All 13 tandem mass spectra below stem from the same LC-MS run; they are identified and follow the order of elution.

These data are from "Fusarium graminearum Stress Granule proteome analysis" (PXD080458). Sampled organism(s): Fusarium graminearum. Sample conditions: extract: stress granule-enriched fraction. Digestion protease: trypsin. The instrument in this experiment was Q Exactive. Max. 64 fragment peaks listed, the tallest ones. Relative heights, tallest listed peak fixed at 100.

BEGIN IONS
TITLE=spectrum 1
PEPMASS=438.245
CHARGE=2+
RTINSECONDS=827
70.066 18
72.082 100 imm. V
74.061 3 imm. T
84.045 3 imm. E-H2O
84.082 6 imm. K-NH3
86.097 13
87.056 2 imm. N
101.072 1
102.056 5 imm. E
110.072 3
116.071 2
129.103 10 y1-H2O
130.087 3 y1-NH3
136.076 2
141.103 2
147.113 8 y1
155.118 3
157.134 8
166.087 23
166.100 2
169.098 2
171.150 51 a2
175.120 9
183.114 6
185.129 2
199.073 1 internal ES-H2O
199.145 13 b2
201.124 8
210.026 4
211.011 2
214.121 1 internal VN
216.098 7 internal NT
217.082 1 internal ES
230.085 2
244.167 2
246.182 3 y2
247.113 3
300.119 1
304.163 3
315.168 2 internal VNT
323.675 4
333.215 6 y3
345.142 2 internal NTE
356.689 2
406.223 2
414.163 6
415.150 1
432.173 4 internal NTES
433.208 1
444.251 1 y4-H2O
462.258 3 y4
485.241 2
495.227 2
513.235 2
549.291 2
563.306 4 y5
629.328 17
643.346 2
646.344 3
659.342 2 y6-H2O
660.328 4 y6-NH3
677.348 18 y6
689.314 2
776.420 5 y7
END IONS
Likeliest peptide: VVNTESVK, 99%
Modified residues: none | Calculated mass: 874.4760 Da | Intensity explained: 62%

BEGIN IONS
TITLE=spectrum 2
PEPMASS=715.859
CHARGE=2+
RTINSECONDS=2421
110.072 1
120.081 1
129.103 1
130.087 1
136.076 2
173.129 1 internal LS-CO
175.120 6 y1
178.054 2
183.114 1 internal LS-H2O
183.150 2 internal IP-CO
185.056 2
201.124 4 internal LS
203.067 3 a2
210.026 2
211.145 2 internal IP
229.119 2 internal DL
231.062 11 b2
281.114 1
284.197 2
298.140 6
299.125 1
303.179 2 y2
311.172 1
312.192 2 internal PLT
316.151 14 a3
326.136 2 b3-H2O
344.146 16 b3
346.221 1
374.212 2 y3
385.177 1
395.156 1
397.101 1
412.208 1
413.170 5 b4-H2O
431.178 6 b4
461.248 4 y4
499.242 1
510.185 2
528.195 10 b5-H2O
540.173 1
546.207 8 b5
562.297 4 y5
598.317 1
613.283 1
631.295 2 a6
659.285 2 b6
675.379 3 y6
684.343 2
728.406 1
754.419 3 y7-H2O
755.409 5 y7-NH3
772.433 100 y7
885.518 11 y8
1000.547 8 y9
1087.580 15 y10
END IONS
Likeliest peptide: DDLSDIPLTSAQR, 99%
Modified residues: none | Calculated mass: 1429.7049 Da | Intensity explained: 86%

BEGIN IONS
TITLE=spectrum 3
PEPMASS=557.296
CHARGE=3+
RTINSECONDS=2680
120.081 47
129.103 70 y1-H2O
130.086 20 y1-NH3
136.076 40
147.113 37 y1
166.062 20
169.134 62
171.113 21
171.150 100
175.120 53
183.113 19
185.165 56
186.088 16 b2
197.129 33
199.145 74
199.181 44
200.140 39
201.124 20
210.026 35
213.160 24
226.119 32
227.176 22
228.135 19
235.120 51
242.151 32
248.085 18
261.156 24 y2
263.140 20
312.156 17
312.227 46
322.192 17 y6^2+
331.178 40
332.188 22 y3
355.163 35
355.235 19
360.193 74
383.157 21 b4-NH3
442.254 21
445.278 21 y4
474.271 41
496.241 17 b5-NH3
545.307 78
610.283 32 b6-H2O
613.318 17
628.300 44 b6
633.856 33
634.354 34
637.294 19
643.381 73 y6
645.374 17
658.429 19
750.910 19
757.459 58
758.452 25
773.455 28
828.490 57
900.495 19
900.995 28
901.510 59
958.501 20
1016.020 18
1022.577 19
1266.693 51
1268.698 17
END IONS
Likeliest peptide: QGDVLDLTANPTLANK, 90%
Modified residues: none | Calculated mass: 1668.8683 Da | Intensity explained: 19% | Protein match: UDP-glucose 4-epimerase (FUG_LOCUS18752, A0A4E9EA64)

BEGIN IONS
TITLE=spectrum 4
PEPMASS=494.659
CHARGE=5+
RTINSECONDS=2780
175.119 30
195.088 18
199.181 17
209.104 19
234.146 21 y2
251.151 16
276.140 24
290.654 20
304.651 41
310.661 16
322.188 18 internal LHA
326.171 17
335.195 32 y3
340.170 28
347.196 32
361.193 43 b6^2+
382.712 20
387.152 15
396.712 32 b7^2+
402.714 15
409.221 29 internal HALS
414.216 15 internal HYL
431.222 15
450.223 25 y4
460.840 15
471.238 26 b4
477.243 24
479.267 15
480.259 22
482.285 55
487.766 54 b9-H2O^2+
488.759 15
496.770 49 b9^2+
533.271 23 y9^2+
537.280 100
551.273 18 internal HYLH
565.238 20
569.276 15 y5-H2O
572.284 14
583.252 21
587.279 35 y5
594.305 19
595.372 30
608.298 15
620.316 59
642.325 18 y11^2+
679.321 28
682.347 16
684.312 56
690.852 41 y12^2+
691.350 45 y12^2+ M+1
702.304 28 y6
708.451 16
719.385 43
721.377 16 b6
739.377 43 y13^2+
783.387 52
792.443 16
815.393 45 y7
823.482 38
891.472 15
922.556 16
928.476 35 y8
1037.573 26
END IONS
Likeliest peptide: IGHYLHALSPPFAHLLDHDTSK, 98%
Modified residues: none | Calculated mass: 2468.2601 Da | Intensity explained: 39% | Protein match: Phytanoyl-CoA dioxygenase domain-containing protein 1 (FUG_LOCUS35034, A0A2H3G328)

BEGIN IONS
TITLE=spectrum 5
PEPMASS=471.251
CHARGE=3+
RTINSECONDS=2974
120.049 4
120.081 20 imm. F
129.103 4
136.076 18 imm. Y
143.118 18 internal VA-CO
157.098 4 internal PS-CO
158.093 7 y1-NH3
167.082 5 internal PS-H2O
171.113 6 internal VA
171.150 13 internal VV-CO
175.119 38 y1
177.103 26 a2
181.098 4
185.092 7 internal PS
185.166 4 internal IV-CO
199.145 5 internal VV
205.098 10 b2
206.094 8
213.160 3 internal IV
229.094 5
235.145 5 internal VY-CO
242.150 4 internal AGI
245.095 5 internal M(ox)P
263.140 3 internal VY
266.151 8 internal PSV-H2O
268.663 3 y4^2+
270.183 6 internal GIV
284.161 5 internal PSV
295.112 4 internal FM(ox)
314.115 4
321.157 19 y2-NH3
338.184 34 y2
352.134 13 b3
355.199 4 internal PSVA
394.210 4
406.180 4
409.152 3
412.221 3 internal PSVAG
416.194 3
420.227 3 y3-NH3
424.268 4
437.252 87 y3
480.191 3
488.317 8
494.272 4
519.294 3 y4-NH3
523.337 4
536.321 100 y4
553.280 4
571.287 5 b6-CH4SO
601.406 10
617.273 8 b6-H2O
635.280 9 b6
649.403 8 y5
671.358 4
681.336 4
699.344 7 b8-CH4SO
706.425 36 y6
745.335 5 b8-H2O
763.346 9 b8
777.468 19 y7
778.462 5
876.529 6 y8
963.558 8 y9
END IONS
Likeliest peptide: GFM(ox)PSVAGIVVYR, 99%
Modified residues: oxidation on M3 | Calculated mass: 1410.7330 Da | Intensity explained: 87%

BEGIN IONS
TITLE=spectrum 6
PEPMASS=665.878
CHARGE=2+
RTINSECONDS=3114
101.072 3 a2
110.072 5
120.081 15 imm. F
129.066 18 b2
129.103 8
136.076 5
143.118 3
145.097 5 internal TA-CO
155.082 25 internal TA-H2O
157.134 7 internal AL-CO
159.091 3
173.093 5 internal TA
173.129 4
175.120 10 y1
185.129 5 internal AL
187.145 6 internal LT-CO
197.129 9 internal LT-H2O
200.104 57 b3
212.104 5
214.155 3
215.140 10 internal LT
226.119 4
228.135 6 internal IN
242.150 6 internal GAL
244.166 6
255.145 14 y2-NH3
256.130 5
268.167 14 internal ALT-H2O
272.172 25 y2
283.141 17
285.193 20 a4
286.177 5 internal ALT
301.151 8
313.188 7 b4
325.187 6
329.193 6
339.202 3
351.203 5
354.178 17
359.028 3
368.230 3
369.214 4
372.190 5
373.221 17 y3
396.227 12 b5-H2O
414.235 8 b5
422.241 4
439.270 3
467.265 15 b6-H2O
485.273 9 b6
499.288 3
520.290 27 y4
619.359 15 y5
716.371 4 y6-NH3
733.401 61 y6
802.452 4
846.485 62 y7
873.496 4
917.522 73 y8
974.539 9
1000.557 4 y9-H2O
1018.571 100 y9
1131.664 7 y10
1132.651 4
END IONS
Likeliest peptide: AGALTAINVFTPR, 99%
Modified residues: none | Calculated mass: 1329.7405 Da | Intensity explained: 81% | Protein match: Importin N-terminal domain-containing protein (FUG_LOCUS331739, A0A2H3HR43)

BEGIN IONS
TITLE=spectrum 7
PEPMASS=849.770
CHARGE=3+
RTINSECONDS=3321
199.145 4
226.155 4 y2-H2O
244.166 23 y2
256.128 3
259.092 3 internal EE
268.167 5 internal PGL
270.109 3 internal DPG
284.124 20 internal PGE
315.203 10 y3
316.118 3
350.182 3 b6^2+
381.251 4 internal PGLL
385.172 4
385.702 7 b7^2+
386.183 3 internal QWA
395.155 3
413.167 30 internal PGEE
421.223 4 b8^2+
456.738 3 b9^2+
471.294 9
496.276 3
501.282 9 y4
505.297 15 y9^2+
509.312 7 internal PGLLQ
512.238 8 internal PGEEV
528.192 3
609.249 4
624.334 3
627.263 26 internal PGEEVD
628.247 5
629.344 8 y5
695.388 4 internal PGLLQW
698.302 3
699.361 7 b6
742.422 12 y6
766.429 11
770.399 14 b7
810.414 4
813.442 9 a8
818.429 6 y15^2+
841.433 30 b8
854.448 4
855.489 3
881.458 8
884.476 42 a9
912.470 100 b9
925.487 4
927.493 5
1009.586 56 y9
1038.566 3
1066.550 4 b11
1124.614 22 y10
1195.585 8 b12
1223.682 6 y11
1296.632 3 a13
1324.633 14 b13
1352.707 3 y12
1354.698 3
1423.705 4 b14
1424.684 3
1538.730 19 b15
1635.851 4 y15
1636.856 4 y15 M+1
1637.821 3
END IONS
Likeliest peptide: RWGVEAAAAPGEEVDPGLLQWAPK, 99%
Modified residues: none | Calculated mass: 2546.2918 Da | Intensity explained: 85% | Protein match: Large ribosomal subunit protein mL44 (FUG_LOCUS511907, A0A2H3HRB0)

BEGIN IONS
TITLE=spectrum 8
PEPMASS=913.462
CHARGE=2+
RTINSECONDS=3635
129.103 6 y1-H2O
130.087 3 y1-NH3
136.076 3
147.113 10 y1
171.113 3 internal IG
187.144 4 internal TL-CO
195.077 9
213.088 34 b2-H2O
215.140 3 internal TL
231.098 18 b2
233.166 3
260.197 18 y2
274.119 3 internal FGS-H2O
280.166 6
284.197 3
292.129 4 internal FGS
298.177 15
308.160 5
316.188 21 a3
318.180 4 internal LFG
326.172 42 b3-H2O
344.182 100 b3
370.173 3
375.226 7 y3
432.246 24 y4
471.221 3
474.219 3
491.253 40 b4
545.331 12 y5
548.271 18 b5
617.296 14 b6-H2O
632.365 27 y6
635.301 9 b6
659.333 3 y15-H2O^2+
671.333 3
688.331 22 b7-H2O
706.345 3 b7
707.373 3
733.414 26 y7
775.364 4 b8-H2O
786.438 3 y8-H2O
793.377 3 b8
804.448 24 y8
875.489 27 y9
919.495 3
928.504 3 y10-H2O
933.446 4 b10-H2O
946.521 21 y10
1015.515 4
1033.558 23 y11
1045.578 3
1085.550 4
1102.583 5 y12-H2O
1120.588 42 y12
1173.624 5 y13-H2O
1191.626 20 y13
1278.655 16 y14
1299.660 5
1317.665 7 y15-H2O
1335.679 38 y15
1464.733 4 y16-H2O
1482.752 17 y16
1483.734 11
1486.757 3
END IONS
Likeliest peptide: (ac)-STLFGSASSAAATSIGDLK, 99%
Modified residues: acetylation on the N-terminus | Calculated mass: 1824.9105 Da | Intensity explained: 89% | Protein match: Uncharacterized protein (FUG_LOCUS35006, A0A2H3FJ89)

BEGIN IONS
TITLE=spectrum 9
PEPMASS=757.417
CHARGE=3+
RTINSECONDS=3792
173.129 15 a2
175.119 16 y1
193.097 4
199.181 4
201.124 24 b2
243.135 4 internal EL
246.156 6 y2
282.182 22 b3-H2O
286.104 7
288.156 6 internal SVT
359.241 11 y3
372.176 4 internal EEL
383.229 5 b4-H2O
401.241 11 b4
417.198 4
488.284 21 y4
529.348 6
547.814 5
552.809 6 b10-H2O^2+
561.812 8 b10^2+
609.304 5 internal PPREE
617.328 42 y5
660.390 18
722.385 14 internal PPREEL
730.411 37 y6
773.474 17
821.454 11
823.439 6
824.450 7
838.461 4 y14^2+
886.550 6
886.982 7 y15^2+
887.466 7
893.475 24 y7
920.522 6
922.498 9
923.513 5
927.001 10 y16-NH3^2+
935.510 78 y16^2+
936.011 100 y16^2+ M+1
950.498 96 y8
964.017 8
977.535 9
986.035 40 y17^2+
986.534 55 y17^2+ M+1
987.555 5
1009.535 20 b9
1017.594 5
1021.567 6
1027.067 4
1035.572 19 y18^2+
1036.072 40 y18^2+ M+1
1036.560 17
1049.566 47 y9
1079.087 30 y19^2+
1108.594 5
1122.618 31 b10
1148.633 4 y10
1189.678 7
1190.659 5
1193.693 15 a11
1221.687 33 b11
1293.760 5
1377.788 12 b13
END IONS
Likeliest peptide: LSVTPPREELVVGYLEEIAR, 99%
Modified residues: none | Calculated mass: 2269.2318 Da | Intensity explained: 82% | Protein match: IST1 (FUG_LOCUS89359, A0A2H3HAJ7)

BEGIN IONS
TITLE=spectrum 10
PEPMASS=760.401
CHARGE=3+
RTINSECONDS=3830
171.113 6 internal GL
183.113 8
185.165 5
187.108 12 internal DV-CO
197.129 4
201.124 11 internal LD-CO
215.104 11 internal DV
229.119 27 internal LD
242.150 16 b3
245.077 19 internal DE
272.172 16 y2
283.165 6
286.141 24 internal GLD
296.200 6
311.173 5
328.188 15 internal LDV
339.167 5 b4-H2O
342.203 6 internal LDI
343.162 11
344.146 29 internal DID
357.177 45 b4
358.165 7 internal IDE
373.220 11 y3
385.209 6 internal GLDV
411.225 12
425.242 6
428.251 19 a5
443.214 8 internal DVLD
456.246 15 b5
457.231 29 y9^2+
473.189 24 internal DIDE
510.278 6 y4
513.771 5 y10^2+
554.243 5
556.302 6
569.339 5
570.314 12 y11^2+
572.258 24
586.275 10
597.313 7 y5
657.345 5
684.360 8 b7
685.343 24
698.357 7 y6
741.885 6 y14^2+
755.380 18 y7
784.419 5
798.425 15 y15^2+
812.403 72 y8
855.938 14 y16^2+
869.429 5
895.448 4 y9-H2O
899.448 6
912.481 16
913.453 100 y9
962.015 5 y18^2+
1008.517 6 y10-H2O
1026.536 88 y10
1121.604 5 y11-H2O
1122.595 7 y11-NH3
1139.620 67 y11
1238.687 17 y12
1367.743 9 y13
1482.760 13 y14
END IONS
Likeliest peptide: AGLDVLDIDEVILTGGTSHTPR, 99%
Modified residues: none | Calculated mass: 2278.1805 Da | Intensity explained: 83% | Protein match: Ribosome-associated complex subunit SSZ1 (FUG_LOCUS55239, A0A2H3FXT0)

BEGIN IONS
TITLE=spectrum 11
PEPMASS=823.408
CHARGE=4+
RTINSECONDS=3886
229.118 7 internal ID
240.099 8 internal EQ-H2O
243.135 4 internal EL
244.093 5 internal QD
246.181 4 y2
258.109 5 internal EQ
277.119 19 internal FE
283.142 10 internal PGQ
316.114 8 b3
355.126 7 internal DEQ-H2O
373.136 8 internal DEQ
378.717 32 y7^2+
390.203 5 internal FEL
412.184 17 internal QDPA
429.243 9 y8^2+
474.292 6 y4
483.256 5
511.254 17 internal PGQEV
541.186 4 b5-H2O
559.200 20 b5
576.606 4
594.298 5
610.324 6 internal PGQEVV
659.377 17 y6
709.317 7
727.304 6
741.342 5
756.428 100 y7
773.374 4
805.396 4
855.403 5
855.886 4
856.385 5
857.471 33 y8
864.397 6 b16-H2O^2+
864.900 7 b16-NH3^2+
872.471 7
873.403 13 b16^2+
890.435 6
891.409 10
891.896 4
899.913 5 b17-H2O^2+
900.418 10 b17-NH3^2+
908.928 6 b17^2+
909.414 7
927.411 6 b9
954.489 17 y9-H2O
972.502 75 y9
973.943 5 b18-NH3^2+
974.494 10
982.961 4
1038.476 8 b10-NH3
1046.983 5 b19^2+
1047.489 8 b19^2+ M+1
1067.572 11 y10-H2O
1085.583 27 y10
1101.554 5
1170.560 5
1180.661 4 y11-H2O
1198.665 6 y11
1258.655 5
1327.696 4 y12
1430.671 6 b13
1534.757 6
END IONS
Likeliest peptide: ADEQDPASIKDFLNNSAFELIDTPGQEVVK, 99%
Modified residues: none | Calculated mass: 3289.5990 Da | Intensity explained: 82% | Protein match: Mitochondrial acidic protein MAM33 (FUG_LOCUS244940, A0A2H3FM51)

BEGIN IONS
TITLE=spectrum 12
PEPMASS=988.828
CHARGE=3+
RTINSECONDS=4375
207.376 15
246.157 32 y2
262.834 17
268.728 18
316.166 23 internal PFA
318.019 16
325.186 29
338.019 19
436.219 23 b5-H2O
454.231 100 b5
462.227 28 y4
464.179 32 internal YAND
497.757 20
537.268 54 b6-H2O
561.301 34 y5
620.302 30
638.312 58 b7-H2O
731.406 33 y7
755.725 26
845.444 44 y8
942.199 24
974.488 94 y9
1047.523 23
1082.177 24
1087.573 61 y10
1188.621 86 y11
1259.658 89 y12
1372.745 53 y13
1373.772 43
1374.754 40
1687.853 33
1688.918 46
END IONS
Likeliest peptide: (pyro)-QLGATTTSAYANDPFAIATIENAVVSEAR, 90%
Modified residues: cyclisation to pyroglutamate on the N-terminus | Calculated mass: 2963.4512 Da | Intensity explained: 67% | Protein match: Nucleolar protein 16 (FUG_LOCUS89389, A0A2H3HQV9)

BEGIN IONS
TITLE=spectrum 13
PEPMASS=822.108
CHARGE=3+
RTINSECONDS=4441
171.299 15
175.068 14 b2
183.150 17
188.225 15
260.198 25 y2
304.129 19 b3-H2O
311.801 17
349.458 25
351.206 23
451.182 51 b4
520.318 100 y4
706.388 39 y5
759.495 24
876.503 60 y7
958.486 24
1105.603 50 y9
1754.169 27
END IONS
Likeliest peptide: SSFEINTIGPLTVTQGLWPYLK, 90%
Modified residues: none | Calculated mass: 2463.3050 Da | Intensity explained: 66% | Protein match: Uncharacterized protein (FUG_LOCUS145401, A0A4E9DEH8)